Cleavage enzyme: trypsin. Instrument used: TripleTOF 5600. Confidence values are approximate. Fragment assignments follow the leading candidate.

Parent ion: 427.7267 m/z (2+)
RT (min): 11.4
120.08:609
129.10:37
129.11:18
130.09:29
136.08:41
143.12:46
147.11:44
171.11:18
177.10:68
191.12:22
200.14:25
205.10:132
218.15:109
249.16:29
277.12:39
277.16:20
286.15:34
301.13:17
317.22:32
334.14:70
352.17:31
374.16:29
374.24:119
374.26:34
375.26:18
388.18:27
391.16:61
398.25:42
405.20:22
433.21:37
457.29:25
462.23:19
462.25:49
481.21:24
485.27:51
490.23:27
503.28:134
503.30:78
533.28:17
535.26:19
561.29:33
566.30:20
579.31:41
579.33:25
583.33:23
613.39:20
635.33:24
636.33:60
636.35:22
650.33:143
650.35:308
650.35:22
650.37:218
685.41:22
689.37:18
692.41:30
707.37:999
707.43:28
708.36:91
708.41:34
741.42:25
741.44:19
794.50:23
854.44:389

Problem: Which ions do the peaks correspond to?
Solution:
147.11 → y1 +K
218.15 → y2 +A
317.22 → y3 +V
374.24 → y4 +G
503.28 → y5 +E
650.35 → y6 +F
707.37 → y7 +G
205.10 → b2 +FG
352.17 → b3 +F
481.21 → b4 +E
130.09 → y1-NH3
200.14 → y2-H2O
485.27 → y5-H2O
689.37 → y7-H2O
177.10 → a2
854.44 → precursor
143.12 → internal VA-CO
171.11 → internal VA
334.14 → internal GFE
391.16 → internal GFEG
433.21 → internal FEGV
120.08 → imm. F

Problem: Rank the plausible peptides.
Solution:
* FGFEGVAK 99%

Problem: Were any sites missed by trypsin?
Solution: No site was missed.

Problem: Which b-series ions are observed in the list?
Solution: b2, b3 and b4.

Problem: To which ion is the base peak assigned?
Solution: mz=707.37; ion=y7; description=the last 7 residues (GFEGVAK), charge 1+